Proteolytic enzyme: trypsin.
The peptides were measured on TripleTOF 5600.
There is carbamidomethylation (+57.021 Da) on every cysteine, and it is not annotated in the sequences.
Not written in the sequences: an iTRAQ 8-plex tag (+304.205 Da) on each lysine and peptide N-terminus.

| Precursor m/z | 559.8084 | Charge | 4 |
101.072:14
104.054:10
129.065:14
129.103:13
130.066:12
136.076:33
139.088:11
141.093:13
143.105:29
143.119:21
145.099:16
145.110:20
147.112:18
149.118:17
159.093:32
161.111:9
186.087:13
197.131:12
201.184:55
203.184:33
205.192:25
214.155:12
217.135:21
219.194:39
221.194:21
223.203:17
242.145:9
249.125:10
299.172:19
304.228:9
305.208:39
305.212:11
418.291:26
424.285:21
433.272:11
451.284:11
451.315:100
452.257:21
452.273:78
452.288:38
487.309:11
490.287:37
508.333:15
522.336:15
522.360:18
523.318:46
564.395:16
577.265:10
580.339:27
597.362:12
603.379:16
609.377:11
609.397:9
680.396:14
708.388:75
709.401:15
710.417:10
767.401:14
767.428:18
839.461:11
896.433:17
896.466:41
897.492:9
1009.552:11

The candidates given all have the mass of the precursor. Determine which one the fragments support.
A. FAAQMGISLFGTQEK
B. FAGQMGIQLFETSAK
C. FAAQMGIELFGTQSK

Answer B: FAGQMGIQLFETSAK. Matches (b and y ions) = 3 for A, 10 for B and 3 for C.

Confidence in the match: 99%
Peak identities: 451.315 (y(1) +K); 522.360 (y(2) +A); 609.397 (y(3) +S); 839.461 (y(5) +ET); 452.288 (b(1) +F); 523.318 (b(2) +A); 580.339 (b(3) +G); 708.388 (b(4) +Q); 896.466 (b(6) +MG); 1009.552 (b(7) +I); 424.285 (a(1)); 299.172 (GIQ internal); 101.072 (immonium Q); 104.054 (immonium M); 305.212 (tag ion)